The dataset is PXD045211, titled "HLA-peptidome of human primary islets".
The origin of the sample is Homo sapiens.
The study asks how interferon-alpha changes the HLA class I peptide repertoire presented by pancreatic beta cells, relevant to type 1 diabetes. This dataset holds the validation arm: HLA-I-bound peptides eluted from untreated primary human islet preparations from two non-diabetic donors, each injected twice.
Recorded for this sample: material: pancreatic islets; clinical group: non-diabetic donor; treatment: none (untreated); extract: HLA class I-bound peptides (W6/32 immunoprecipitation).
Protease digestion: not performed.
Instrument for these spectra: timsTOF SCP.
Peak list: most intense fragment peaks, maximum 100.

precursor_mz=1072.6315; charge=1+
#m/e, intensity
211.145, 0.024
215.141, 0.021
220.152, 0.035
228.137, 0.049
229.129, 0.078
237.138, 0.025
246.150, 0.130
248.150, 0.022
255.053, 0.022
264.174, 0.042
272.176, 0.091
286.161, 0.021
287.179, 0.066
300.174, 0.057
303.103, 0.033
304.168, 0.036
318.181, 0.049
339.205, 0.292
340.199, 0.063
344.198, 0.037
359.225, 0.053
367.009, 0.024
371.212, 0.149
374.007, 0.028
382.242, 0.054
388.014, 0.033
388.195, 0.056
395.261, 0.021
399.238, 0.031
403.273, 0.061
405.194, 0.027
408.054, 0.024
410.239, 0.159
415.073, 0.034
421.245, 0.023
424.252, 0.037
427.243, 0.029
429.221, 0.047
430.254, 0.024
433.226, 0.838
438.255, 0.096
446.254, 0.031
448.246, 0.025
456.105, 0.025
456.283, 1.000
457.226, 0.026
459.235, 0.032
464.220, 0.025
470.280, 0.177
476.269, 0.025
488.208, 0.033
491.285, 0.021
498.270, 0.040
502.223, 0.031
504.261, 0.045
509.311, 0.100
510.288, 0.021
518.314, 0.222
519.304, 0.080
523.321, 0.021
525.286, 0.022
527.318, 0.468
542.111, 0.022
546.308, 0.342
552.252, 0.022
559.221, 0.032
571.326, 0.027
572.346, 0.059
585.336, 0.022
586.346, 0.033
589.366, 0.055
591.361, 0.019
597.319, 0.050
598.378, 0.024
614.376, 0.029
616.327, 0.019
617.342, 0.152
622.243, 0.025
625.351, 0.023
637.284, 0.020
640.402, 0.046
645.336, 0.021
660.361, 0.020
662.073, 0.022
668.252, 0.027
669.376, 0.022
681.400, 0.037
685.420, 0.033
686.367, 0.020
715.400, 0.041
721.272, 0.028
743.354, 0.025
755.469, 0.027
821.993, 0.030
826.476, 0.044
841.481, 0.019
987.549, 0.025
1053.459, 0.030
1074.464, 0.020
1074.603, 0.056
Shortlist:
1. FVWIAPLQV 99%
Modifications: none; Monoisotopic mass: 1071.6117 Da; Mass error: +11.7 ppm; Share of listed intensity explained: 62%; Backbone bonds with an ion: 6 of 8; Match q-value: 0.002; Protein: Cystic fibrosis transmembrane conductance regulator (CFTR, P13569); Location: 200-208; Taxon: Homo sapiens; Neutral mass: 1071.624 Da; Order not fixed by the main ion series: F1-V2, Q8-V9
Fragment ions: 211.145: int PL | 228.137: y2-18 | 246.150: y2 | 272.176: int WI-28 | 300.174: int WI | 339.205: int PLQ | 359.225: y3 | 371.212: int WIA | 395.261: int IAPL | 399.238: int VWI | 410.239: int APLQ | 433.226: b3 | 456.283: y4 | 470.280: int VWIA | 510.288: y5-17 | 518.314: a4 | 527.318: y5 | 546.308: b4 | 617.342: b5 | 640.402: y6 | 826.476: y7